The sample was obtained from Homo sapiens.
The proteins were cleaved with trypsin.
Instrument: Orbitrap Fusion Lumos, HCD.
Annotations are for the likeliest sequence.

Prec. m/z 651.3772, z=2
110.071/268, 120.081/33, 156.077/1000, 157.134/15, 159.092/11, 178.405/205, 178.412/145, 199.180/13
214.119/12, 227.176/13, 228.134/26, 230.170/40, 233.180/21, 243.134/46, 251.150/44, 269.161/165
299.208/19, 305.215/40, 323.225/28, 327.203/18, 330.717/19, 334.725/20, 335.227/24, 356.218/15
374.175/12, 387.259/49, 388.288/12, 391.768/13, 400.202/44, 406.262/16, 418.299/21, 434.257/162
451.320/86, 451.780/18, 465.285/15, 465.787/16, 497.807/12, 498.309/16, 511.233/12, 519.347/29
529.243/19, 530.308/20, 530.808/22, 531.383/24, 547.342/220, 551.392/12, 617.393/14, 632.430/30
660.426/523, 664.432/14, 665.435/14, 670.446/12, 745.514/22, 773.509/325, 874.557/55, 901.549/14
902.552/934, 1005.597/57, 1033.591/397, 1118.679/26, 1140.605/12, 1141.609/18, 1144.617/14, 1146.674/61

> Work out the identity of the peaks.
156.077 y(1) | 269.161 y(2) | 400.202 y(3) | 529.243 y(4) | 434.257 b(1) | 547.342 b(2) | 660.426 b(3) | 773.509 b(4) | 902.552 b(5) | 1033.591 b(6) | 1146.674 b(7) | 251.150 y(2)-H2O | 511.233 y(4)-H2O | 406.262 a(1) | 519.347 a(2) | 632.430 a(3) | 745.514 a(4) | 874.557 a(5) | 1005.597 a(6) | 1118.679 a(7) | 199.180 int IL-CO | 227.176 int IL | 243.134 int LE | 356.218 int LLE | 374.175 int LEM | 110.071 imm. H | 305.215 intact tag

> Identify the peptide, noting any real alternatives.
(+304.21)-EILLEMIH - almost certain